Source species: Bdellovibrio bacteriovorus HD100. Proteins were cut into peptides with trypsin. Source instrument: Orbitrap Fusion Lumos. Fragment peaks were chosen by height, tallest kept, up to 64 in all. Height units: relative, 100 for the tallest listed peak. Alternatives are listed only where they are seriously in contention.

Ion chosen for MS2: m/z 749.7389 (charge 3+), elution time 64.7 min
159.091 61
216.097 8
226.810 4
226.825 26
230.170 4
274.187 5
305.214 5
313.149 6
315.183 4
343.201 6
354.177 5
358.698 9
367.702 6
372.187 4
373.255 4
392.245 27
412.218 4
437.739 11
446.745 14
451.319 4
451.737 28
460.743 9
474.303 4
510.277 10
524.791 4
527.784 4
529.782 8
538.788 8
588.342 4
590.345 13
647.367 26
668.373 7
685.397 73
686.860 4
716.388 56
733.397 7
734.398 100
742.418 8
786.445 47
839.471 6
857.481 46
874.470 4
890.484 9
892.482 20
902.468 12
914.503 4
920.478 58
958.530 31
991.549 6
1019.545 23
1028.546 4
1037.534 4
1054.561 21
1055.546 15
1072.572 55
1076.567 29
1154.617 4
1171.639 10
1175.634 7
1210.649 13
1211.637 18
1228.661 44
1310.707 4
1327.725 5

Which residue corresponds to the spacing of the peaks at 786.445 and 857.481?
The match is alanine (A): gap 71.036, residue mass 71.037.

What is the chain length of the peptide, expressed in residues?
Length: 19 residues.

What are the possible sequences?
1. (tmtpro)-SPTGSWVGVNTATPNTVVR [very strong]

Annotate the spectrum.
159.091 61 imm. W
216.097 8 internal NT
226.810 4 ?
226.825 26 ?
230.170 4 ?
274.187 5 y2
305.214 5 tag ion
313.149 6 internal TPN
315.183 4 ?
343.201 6 y6(2+)
354.177 5 ?
358.698 9 ?
367.702 6 ?
372.187 4 internal GVNT
373.255 4 y3
392.245 27 b1
412.218 4 internal PNTV
437.739 11 ?
446.745 14 ?
451.319 4 ?
451.737 28 ?
460.743 9 ?
474.303 4 y4
510.277 10 ?
524.791 4 ?
527.784 4 y10-H2O(2+)
529.782 8 ?
538.788 8 ?
588.342 4 y5
590.345 13 b3
647.367 26 b4
668.373 7 y6-NH3
685.397 73 y6
686.860 4 ?
716.388 56 b5-H2O
733.397 7 ?
734.398 100 b5
742.418 8 ?
786.445 47 y7
839.471 6 y8-H2O
857.481 46 y8
874.470 4 ?
890.484 9 ?
892.482 20 a6
902.468 12 b6-H2O
914.503 4 ?
920.478 58 b6
958.530 31 y9
991.549 6 a7
1019.545 23 b7
1028.546 4 ?
1037.534 4 ?
1054.561 21 y10-H2O
1055.546 15 y10-NH3
1072.572 55 y10
1076.567 29 b8
1154.617 4 y11-NH3
1171.639 10 y11
1175.634 7 b9
1210.649 13 y12-H2O
1211.637 18 y12-NH3
1228.661 44 y12
1310.707 4 y13-NH3
1327.725 5 y13